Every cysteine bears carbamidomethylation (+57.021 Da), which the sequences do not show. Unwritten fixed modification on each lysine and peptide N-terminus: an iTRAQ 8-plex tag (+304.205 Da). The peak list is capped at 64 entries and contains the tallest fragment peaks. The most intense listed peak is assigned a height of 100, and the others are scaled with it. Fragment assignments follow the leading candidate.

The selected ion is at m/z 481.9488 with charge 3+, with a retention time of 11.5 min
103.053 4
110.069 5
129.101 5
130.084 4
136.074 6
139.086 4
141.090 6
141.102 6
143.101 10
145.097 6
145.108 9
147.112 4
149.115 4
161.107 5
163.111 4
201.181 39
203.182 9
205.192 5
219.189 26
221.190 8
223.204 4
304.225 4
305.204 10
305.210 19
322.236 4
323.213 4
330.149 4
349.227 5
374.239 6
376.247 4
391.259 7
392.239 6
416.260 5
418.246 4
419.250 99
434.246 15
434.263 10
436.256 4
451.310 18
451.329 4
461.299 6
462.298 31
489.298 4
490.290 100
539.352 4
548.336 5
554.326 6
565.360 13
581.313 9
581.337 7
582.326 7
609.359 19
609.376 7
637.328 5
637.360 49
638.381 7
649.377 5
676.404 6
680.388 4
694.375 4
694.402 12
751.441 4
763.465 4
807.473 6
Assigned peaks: tag ion (305.21) | a1 (391.26) | b1 (419.25) | y1 (451.31) | a2 (462.30) | b2 (490.29) | y2-NH3 (548.34) | y2 (565.36) | a3 (609.36) | b3 (637.36) | y3-H2O (676.40) | y3 (694.40) | y4 (807.47)
Interpretation: NAFIENK
Certainty: 0.99
Precursor mass error: -6.7 ppm | Bonds covered: 6 of 6 | Order not shown by the fragments: none

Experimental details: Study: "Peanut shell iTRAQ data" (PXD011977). Derived from Arachis hypogaea. Experimental condition: run type: fraction series; material: shell; extract: high-pH reversed-phase peptide fraction; itraq channels: mixed treatment conditions. Protease for the digest: trypsin. The instrument used was TripleTOF 5600.